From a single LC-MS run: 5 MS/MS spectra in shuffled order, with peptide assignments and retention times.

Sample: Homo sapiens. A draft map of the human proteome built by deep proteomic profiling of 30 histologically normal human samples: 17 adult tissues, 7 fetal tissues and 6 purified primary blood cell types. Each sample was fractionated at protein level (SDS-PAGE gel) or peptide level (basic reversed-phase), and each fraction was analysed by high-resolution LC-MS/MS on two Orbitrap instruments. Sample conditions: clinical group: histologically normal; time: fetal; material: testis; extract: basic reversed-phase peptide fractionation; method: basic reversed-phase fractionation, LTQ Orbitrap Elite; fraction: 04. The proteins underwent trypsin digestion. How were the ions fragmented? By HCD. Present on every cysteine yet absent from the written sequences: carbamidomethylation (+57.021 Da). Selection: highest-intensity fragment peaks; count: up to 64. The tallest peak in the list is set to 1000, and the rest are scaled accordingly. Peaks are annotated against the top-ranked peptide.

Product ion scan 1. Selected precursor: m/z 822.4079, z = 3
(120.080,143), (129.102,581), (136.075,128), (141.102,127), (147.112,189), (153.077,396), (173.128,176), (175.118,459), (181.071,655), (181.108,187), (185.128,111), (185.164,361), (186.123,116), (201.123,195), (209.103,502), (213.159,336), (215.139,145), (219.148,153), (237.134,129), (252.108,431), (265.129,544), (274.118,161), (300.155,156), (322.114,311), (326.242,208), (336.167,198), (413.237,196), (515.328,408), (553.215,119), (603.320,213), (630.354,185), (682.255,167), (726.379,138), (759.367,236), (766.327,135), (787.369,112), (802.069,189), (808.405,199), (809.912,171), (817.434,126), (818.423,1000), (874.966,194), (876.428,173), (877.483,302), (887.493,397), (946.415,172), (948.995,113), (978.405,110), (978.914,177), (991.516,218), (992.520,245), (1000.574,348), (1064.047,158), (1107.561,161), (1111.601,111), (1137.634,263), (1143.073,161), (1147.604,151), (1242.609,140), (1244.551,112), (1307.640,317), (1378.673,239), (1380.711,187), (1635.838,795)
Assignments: 175.118: y1 | 515.328: y4 | 630.354: y5 | 887.493: y7 | 1000.574: y8 | 1137.634: y9 | 1380.711: y11 | 726.379: y12^2 | 1635.838: y14 | 818.423: y14^2 | 874.966: y15^2 | 1064.047: y19^2 | 1107.561: y20^2 | 1143.073: y21^2 | 181.071: b1 | 252.108: b2 | 809.912: y14-17^2 | 153.077: a1 | 120.080: imm(F)
Candidates: {"[Carbamyl]-HASSGSFLPSANEHLKEDLNLR": "99%"}
tR = 43.7 min

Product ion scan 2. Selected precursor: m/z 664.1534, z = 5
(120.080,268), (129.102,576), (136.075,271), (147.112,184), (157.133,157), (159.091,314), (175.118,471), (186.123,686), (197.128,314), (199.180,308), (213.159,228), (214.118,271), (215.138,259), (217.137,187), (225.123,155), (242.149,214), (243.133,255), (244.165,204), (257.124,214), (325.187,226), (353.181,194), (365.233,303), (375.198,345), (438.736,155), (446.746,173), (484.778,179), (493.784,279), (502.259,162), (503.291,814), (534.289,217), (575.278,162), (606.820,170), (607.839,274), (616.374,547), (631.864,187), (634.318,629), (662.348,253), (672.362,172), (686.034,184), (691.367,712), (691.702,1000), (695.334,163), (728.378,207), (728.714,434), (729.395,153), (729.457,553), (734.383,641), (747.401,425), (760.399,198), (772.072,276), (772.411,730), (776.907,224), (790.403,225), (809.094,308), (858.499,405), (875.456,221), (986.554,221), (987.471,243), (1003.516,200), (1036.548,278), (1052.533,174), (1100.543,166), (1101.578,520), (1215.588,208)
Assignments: 175.118: y1 | 375.198: y3 | 503.291: y4 | 616.374: y5 | 729.457: y6 | 365.233: y6^2 | 858.499: y7 | 986.554: y8 | 493.784: y8^2 | 1101.578: y9 | 607.839: y10^2 | 672.362: y11^2 | 1036.548: y18^2 | 691.367: y18^3 | 734.383: y19^3 | 772.072: y20^3 | 214.118: b2 | 634.318: b5 | 747.401: b6 | 875.456: b7 | 1003.516: b8 | 502.259: b8^2 | 484.778: y8-18^2 | 325.187: b3-17 | 729.395: b6-18 | 186.123: a2 | 215.138: int EL-28 | 225.123: int EL-18 | 242.149: int LQ | 243.133: int EL | 257.124: int QQ | 534.289: int KYEL | 136.075: imm(Y) | 691.702: y18^3 iso1 | 772.411: y20^3 iso1
Candidates: {"NVKYELQQLEGSSDRILELDQELIKAER": "99%"}
tR = 64.2 min

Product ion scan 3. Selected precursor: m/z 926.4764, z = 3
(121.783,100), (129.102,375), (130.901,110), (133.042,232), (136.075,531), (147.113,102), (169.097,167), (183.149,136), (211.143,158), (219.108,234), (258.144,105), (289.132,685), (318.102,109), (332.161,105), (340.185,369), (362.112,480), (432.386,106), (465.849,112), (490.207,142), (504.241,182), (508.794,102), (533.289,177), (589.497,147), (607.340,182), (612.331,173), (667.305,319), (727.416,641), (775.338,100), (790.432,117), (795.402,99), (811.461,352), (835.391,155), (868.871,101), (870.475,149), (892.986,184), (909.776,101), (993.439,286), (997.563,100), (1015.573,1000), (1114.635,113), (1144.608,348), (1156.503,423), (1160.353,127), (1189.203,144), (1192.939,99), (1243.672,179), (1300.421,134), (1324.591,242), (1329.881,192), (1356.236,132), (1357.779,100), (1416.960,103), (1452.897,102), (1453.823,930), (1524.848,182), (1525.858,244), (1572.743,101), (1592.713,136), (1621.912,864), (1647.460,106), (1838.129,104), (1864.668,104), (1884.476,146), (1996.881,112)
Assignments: 147.113: y1 | 533.289: y4 | 790.432: y6 | 1015.573: y8 | 1114.635: y9 | 1243.672: y10 | 1453.823: y12 | 727.416: y12^2 | 1524.848: y13 | 1621.912: y14 | 811.461: y14^2 | 892.986: y15^2 | 1144.608: y20^2 | 362.112: b3 | 490.207: b4 | 775.338: b7 | 993.439: b9 | 1156.503: b10 | 1324.591: b12 | 129.102: y1-18 | 258.144: y2-18 | 997.563: y8-18 | 169.097: int PA | 183.149: int PL-28 | 211.143: int PL | 289.132: int CK | 332.161: int AYP | 340.185: int PLE | 504.241: int PSTFA | 607.340: int PAPLEV | 612.331: int PKEKE | 667.305: int PSTFAY | 133.042: imm(C(cam)) | 136.075: imm(Y) | 1525.858: y13 iso1
Candidates: {"SNCKPSTFAYPAPLEVPKEKEKEK": "99%"}
tR = 30.4 min

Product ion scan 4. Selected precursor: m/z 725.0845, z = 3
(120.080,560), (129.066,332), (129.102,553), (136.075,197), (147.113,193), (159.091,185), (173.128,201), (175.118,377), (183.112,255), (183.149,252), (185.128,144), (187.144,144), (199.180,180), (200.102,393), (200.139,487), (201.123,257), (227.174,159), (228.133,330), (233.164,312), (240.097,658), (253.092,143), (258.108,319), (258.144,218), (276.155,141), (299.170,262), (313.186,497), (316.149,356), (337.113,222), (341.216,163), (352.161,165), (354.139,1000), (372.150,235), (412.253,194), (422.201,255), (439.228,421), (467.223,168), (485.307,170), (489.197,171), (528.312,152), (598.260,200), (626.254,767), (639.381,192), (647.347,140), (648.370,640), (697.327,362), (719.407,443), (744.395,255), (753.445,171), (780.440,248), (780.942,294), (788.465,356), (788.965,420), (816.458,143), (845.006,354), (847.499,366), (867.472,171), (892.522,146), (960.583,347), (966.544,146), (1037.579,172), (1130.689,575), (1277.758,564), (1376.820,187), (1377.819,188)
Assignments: 147.113: y1 | 276.155: y2 | 648.370: y5 | 719.407: y6 | 847.499: y7 | 960.583: y8 | 1130.689: y10 | 1277.758: y11 | 639.381: y11^2 | 1376.820: y12 | 788.465: y14^2 | 845.006: y15^2 | 258.108: b2 | 372.150: b3 | 129.102: y1-18 | 258.144: y2-18 | 240.097: b2-18 | 354.139: b3-18 | 467.223: b4-18 | 299.170: int AQV | 313.186: int LAQ | 341.216: int NIL | 412.253: int NILA | 120.080: imm(F) | 788.965: y14^2 iso1 | 1377.819: y12 iso1
Candidates: {"EQNILAQVFGILKAPFKEK": "99%"}
tR = 73.7 min

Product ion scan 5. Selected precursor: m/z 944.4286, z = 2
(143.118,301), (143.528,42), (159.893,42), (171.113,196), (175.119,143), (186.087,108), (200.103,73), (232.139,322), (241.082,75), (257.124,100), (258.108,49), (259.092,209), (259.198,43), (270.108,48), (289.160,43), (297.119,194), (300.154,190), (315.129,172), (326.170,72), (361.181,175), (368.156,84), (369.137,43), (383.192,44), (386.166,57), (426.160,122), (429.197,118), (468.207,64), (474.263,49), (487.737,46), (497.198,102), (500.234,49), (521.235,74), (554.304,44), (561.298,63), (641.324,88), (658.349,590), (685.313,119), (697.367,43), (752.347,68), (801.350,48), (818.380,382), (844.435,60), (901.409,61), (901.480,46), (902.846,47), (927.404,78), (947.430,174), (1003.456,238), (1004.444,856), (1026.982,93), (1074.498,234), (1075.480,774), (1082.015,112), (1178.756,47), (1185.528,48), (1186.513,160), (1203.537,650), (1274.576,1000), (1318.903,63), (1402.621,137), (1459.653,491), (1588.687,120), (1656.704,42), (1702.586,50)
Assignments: 175.119: y1 | 232.139: y2 | 361.181: y3 | 474.263: y4 | 561.298: y5 | 658.349: y6 | 818.380: y7 | 947.430: y8 | 1004.444: y9 | 1075.480: y10 | 1203.537: y11 | 1274.576: y12 | 1402.621: y13 | 1459.653: y14 | 1588.687: y15 | 171.113: b2 | 300.154: b3 | 429.197: b4 | 685.313: b7 | 1656.704: b16 | 641.324: y6-17 | 801.350: y7-17 | 1185.528: y11-18 | 1186.513: y11-17 | 468.207: b5-18 | 143.118: a2 | 186.087: int GQ | 200.103: int QA | 241.082: int EE-18 | 257.124: int GQA | 258.108: int AGQ[Deamidated] | 259.092: int EE | 297.119: int EGQ-18 | 315.129: int EGQ | 386.166: int EGQA
Candidates: {"GLEEGQAQAGQ[Deamidated]CPSLEGR": "99%"}
tR = 30.0 min